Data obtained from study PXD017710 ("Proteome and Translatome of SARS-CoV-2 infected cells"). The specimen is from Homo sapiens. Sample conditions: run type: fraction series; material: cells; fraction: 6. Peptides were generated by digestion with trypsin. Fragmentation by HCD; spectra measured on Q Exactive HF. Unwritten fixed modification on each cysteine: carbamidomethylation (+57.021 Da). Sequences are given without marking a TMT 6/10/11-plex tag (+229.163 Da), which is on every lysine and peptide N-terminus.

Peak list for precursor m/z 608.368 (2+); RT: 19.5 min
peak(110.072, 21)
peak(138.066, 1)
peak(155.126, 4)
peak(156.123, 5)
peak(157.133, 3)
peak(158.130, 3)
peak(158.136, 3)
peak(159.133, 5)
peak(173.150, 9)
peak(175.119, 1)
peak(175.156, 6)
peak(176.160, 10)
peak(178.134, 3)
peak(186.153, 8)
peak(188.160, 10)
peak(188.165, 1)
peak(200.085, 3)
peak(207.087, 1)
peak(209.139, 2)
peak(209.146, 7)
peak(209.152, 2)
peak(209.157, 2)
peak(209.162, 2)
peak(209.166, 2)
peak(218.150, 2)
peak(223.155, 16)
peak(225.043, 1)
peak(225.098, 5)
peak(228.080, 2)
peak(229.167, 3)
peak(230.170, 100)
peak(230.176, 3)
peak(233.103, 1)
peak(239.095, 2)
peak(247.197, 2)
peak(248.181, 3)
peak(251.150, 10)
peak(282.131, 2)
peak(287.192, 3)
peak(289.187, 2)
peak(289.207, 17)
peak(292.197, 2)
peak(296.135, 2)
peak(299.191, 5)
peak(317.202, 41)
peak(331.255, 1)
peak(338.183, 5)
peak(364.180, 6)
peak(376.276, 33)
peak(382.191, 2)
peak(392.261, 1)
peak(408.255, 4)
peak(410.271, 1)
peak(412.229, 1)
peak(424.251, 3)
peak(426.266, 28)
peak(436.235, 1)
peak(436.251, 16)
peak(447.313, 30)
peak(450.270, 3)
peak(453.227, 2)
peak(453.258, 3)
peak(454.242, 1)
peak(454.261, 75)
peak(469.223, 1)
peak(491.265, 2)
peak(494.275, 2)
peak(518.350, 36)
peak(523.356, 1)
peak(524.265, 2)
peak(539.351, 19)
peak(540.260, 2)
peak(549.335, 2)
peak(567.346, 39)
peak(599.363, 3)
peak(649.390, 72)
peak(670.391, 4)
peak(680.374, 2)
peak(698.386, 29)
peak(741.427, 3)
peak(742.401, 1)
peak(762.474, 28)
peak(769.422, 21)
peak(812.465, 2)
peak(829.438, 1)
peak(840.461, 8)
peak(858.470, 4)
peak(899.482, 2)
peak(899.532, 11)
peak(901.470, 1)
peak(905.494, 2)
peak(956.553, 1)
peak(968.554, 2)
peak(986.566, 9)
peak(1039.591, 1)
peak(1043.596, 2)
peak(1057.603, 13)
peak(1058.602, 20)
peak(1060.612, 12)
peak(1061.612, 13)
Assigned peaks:
ion	m/z
y1	376.276
y2	447.313
y3	518.350
y4	649.390
y5	762.474
y6	899.532
y6^2+	450.270
b1	317.202
b2	454.261
b3	567.346
b4	698.386
b5	769.422
b6	840.461
b2-H2O	436.251
b3-H2O	549.335
b4-H2O	680.374
a1	289.207
a2	426.266
a3	539.351
a4	670.391
a5	741.427
a6	812.465
precursor-H2O^2+	599.363
int HI-CO	223.155
int HI	251.150
int HIM	382.191
int HIMA	453.227
immonium H	110.072
tag ion	230.170
Plausible peptides:
1. SHIMAAK | high
Elemental formula: C48[13C]8H96N12[15N]2O13S
Monoisotopic mass: 1214.7211 Da
Cleavages seen: 6 of 6
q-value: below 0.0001
Protein match: T-complex protein 1 subunit epsilon (CCT5, P48643)
Organism: Homo sapiens
Observed mass: 1214.721 Da